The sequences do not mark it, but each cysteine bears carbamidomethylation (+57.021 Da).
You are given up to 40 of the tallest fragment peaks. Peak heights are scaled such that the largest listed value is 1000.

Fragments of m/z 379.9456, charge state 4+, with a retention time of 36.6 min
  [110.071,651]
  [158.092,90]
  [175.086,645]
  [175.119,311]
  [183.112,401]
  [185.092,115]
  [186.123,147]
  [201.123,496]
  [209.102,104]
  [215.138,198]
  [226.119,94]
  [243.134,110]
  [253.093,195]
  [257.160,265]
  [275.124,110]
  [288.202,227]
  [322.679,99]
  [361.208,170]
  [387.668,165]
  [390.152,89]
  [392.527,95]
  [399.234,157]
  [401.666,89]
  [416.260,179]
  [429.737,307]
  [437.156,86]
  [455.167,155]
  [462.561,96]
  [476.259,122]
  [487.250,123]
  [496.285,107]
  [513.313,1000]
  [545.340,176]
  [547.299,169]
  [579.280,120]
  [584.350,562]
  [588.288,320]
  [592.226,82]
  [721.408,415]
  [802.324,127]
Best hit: IEVW[Oxidation]DHHAPQLR
Certainty: fairly high
Modified residues: oxidation on W4; Monoisotopic mass: 1515.7583 Da; Precursor error: -3.3 ppm; Measured neutral mass: 1515.753 Da
Explained peaks:
513.313	y4
110.071	imm H
584.350	y5
721.408	y6
588.288	y9^2
175.119	y1
429.737	y7^2
257.160	y4^2
288.202	y2
215.138	a2
253.093	int DH
416.260	y3
361.208	y6^2
399.234	y3-17
455.167	int W[Oxidation]DH
487.250	y8^2
579.280	y9-18^2
243.134	b2
275.124	int HH
496.285	y4-17
209.102	int HA
392.527	y9^3
226.119	int PQ
158.092	y1-17
390.152	int DHH
592.226	int W[Oxidation]DHH

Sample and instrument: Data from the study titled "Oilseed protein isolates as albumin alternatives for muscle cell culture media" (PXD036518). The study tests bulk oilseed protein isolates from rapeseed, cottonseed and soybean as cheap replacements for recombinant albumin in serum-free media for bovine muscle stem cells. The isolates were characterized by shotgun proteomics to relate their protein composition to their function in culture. Enzyme: trypsin. For these measurements the instrument was Orbitrap Exploris 480 and fragmentation was done by HCD.